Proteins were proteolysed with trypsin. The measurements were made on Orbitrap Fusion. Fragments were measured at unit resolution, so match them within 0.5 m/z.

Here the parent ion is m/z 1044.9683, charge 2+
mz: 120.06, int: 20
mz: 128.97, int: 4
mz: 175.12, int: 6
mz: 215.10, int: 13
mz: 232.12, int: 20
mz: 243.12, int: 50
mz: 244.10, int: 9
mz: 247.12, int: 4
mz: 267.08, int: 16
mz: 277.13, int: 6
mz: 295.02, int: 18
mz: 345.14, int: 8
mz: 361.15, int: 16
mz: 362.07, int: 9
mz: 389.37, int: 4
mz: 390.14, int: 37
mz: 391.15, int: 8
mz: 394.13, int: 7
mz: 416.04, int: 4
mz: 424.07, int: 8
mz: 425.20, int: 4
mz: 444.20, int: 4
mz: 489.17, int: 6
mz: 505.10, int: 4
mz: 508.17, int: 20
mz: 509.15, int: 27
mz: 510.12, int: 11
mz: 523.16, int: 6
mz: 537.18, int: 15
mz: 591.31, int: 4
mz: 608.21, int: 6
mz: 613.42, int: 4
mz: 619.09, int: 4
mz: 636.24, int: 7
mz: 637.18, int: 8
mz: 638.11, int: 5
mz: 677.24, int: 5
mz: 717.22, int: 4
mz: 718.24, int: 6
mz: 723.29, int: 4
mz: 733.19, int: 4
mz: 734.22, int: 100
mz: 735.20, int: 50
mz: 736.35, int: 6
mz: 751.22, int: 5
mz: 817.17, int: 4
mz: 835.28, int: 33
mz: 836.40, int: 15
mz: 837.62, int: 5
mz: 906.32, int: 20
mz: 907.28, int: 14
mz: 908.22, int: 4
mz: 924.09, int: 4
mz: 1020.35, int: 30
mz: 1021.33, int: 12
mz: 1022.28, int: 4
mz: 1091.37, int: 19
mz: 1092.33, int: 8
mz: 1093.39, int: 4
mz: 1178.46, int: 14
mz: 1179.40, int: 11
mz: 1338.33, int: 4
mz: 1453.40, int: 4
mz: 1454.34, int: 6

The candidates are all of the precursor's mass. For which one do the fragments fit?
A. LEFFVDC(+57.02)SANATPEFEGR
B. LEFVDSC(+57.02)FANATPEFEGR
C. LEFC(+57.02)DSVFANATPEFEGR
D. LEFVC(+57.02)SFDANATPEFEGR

Answer: A
Count of matched b and y ions: 19 for A, 14 for B, 13 for C and 16 for D.

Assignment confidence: 0.99
Fragment matches: imm. F at 120.06, y1 at 175.12, a2 at 215.10, y2 at 232.12, b2 at 243.12, y3 at 361.15, b3 at 390.14, b3 M+1 at 391.15, y4 at 508.17, a4 at 509.15, b4 at 537.18, a5 at 608.21, b5 at 636.24, y5 at 637.18, y6-NH3 at 717.22, y13-H2O^2 at 718.24, a6 at 723.29, b6-H2O at 733.19, y6 at 734.22, y6 M+1 at 735.20, b6 at 751.22, y7 at 835.28, y7 M+1 at 836.40, y8 at 906.32, y8 M+1 at 907.28, y9 at 1020.35, y9 M+1 at 1021.33, y10 at 1091.37, y10 M+1 at 1092.33, y11 at 1178.46, y11 M+1 at 1179.40, y13 at 1453.40